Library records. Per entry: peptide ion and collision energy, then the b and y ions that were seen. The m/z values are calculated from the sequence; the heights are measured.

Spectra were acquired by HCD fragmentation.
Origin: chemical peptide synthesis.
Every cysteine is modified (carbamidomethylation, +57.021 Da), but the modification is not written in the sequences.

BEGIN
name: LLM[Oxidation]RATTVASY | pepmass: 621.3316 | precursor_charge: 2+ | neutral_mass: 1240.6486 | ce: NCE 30
269.113;999 y2
182.081;699 y1
973.550;629 b9
902.513;519 b8
803.444;290 b7
1060.582;220 b10
451.760;150 b8^2+
702.397;150 b6
402.226;140 b7^2+
340.150;130 y3
1015.488;100 y9
END

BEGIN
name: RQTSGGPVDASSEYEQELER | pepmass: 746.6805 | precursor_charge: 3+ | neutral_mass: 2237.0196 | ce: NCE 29
966.453;999 y7
803.389;759 y6
587.290;729 b6
449.723;659 b9^2+
898.438;649 b9
1182.527;539 y9
674.347;509 y5
783.411;500 b8
1095.495;410 y8
1269.559;400 y10
342.675;370 b7^2+
485.241;370 b10^2+
304.162;340 y2
969.475;340 b10
1056.507;280 b11
546.288;260 y4
1272.582;260 b13
417.246;250 y3
175.119;240 y1
392.209;190 b8^2+
528.757;140 b11^2+
1455.623;140 y12
483.730;120 y7^2+
1143.539;90 b12
285.167;50 b2
473.247;50 b4
530.268;50 b5
636.794;50 b13^2+
718.326;50 b14^2+
911.398;50 b17^2+
386.215;40 b3
1340.596;30 y11
END

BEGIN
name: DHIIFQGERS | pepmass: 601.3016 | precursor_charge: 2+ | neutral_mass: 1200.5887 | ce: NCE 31
253.093;999 b2
836.426;729 y7
366.177;559 b3
949.510;450 y8
723.342;430 y6
479.261;120 b4
543.788;110 y9^2+
576.274;110 y5
448.215;90 y4
548.780;40 b9^2+
262.151;30 y2
626.330;30 b5
754.388;20 b6
END

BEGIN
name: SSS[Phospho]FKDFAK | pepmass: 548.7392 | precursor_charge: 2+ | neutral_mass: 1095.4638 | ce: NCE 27
755.409;999 y6
147.113;959 y1
365.218;370 y3
480.245;230 y4
461.707;190 y7^2+
608.340;160 y5
175.071;150 b2
732.260;130 b6
378.208;110 y6^2+
922.407;110 y7
218.150;80 y2
879.328;80 b7
END

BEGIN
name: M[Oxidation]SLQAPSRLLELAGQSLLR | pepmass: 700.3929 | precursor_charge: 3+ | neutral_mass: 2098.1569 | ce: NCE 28
876.510;999 y16^2+
776.962;979 y14^2+
812.481;869 y15^2+
673.399;779 y6
744.436;450 y7
621.829;410 b11^2+
348.159;390 b3
235.075;380 b2
933.052;380 y17^2+
986.563;240 y9
857.520;200 y8
500.766;180 b9^2+
678.371;180 b12^2+
976.568;180 y18^2+
476.217;140 b4
488.319;130 y4
547.254;130 b5
713.890;100 b13^2+
557.308;90 b10^2+
616.378;90 y5
806.430;70 b15^2+
1242.651;70 b11
175.119;60 y1
1000.524;60 b9
288.203;50 y2
401.287;40 y3
444.224;40 b8^2+
1099.647;40 y10
429.264;30 y8^2+
728.436;30 y13^2+
742.401;30 b14^2+
1113.609;30 b10
372.722;20 y7^2+
644.307;20 b6
849.946;20 b16^2+
887.440;20 b8
1355.735;20 b12
308.692;10 y5^2+
END

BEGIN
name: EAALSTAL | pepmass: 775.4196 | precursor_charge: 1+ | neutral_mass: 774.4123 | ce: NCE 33
272.124;999 b3
201.087;300 b2
385.208;200 b4
203.139;180 y2
472.240;60 b5
304.187;50 y3
132.102;40 y1
391.219;40 y4
573.288;30 b6
504.303;20 y5
644.325;20 b7
END

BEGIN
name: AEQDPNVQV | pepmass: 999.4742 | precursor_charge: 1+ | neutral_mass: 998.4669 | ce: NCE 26
754.337;999 b7
556.309;859 y5
882.395;400 b8
655.268;160 b6
444.173;140 b4
671.336;120 y6
799.394;70 y7
246.145;40 y2
541.225;40 b5
345.213;30 y3
201.087;20 b2
329.146;20 b3
END

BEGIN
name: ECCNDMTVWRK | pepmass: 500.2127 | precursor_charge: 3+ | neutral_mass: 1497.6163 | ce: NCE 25
605.279;999 y9^2+
525.263;350 y8^2+
489.293;110 y3
468.242;100 y7^2+
689.409;100 y5
410.729;70 y6^2+
588.362;70 y4
685.294;60 y10^2+
345.208;40 y5^2+
147.113;30 y1
294.684;30 y4^2+
679.181;30 b5
820.450;30 y6
245.150;20 y3^2+
290.081;20 b2
935.477;10 y7
END

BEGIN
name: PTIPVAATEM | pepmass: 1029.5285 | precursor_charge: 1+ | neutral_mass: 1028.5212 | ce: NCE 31
718.344;999 y7
312.192;310 b3
199.108;210 b2
508.313;210 b5
579.350;210 b6
409.245;170 b4
522.223;130 y5
650.387;120 b7
380.149;100 y3
831.428;80 y8
279.101;70 y2
751.435;70 b8
880.477;70 b9
451.186;50 y4
END